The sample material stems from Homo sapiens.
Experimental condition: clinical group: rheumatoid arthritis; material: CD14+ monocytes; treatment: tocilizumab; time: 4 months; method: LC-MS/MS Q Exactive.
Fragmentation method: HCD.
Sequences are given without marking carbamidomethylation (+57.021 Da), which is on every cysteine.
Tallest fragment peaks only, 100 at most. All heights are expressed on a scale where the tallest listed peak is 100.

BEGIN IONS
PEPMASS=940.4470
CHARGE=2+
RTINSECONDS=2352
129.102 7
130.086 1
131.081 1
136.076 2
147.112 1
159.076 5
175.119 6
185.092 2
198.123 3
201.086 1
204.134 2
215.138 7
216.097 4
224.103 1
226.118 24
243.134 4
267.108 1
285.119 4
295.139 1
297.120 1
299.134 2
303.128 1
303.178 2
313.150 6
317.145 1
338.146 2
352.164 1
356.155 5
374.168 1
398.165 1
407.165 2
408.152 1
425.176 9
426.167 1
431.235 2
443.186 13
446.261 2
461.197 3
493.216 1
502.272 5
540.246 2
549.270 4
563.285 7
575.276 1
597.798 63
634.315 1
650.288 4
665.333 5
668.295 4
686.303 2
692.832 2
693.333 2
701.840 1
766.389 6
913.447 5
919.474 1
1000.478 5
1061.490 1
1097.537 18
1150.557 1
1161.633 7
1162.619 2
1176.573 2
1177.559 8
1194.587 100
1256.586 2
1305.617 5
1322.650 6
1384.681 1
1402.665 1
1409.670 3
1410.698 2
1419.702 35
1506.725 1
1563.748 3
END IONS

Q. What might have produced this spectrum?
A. SAGTGSPQPPSFTYAQQR
Est. probability: 0.99

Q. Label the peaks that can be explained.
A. 131.081 a2; 136.076 imm Y; 159.076 b2; 175.119 y1; 185.092 internal-SP; 198.123 internal-PQ-CO; 216.097 b3; 226.118 internal-PQ; 295.139 internal-SPQ-H2O; 299.134 b4-H2O; 303.128 internal-GTGS; 303.178 y2; 313.150 internal-SPQ; 317.145 b4; 356.155 b5-H2O; 374.168 b5; 431.235 y3; 443.186 b6-H2O; 461.197 b6; 502.272 y4; 540.246 b7-H2O; 549.270 y9^2; 597.798 y10^2; 665.333 y5; 668.295 b8-H2O; 686.303 b8; 701.840 y12-NH3^2; 766.389 y6; 913.447 y7; 1000.478 y8; 1097.537 y9; 1176.573 y10-H2O; 1177.559 y10-NH3; 1194.587 y10; 1305.617 y11-NH3; 1322.650 y11; 1402.665 y12-NH3; 1419.702 y12; 1506.725 y13; 1563.748 y14

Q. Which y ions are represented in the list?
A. y1, y2, y3, y4, y5, y6, y7, y8, y9, y10, y11, y12, y13 and y14.